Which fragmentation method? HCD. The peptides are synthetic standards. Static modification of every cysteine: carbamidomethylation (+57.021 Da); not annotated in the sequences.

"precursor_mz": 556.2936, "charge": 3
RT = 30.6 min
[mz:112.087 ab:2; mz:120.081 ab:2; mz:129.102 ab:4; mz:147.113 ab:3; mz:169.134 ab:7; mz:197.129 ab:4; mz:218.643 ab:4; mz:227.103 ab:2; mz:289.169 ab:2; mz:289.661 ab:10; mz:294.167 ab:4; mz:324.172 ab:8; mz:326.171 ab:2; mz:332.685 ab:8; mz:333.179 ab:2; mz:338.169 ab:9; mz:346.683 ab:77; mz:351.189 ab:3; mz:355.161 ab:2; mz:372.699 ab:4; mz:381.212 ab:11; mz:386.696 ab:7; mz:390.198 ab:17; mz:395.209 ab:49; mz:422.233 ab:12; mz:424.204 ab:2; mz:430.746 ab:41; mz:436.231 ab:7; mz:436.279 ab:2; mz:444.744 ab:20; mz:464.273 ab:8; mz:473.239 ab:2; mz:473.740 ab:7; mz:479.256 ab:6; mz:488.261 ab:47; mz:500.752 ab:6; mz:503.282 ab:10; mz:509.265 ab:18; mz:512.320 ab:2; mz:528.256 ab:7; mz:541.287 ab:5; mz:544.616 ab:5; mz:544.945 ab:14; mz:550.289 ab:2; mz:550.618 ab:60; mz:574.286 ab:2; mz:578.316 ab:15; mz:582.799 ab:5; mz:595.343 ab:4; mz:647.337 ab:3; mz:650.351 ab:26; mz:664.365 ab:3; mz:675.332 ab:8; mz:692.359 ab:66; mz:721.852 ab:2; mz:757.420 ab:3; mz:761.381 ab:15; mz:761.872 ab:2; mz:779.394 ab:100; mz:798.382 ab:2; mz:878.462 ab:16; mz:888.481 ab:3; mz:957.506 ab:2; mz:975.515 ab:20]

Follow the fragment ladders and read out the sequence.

The precursor has m/z 556.2936 and charge 3+, which gives a neutral mass of 1665.859 Da.

y series from the C-terminal end, starting value H2O + H+ (19.018):
y1 147.113: +128.095 = K
y ion 333.179: +186.066 = maybe W, or A + D, or E + G; order not shown
y ion 390.198: +57.019 = G
y ion 503.282: +113.084 = L/I
y ion 650.351: +147.069 = F
y ion 779.394: +129.043 = E
y ion 878.462: +99.068 = V
y ion 975.515: +97.053 = P
The last y ion falls 691.35 short of MH+, which corresponds to a gap (residues unknown)

Stepping through the b ions from the N-terminus, beginning from a proton (1.007):
b2 294.167: +293.160 = maybe H + R; order not shown
b3 351.189: +57.022 = G
b4 464.273: +113.084 = L/I
b5 578.316: +114.043 = N
b6 692.359: +114.043 = N
b8 888.481: +196.122 = maybe P + V; order not shown

That gives [293.160]GLNNPVEFLG[186.066]K; these steps do not settle the rest. I and L are not distinguished.

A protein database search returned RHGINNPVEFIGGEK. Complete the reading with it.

RH weighs 293.160, for the gap of 293.160.
GE weighs 186.064, for the gap of 186.066.
The whole peptide comes to 1665.859 Da, against 1665.859 measured.

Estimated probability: 99%
Matched peaks:
* 112.087 = immonium R-NH3
* 120.081 = immonium F
* 129.102 = y1-H2O
* 147.113 = y1
* 169.134 = int(PV-CO)
* 197.129 = int(PV)
* 289.661 = b5(2+)
* 294.167 = b2
* 326.171 = int(PVE)
* 333.179 = y3
* 338.169 = b6-NH3(2+)
* 346.683 = b6(2+)
* 351.189 = b3
* 386.696 = b7-NH3(2+)
* 390.198 = y4
* 395.209 = b7(2+)
* 436.231 = b8-NH3(2+)
* 436.279 = a4
* 444.744 = b8(2+)
* 464.273 = b4
* 473.239 = int(PVEF)
* 479.256 = y9-H2O(2+)
* 488.261 = y9(2+)
* 500.752 = b9-NH3(2+)
* 503.282 = y5
* 509.265 = b9(2+)
* 550.289 = precursor-H2O(3+)
* 550.618 = precursor-NH3(3+)
* 574.286 = b10-NH3(2+)
* 578.316 = b5
* 582.799 = b10(2+)
* 650.351 = y6
* 664.365 = a6
* 675.332 = b6-NH3
* 692.359 = b6
* 761.381 = y7-H2O
* 779.394 = y7
* 878.462 = y8
* 888.481 = b8
* 957.506 = y9-H2O
* 975.515 = y9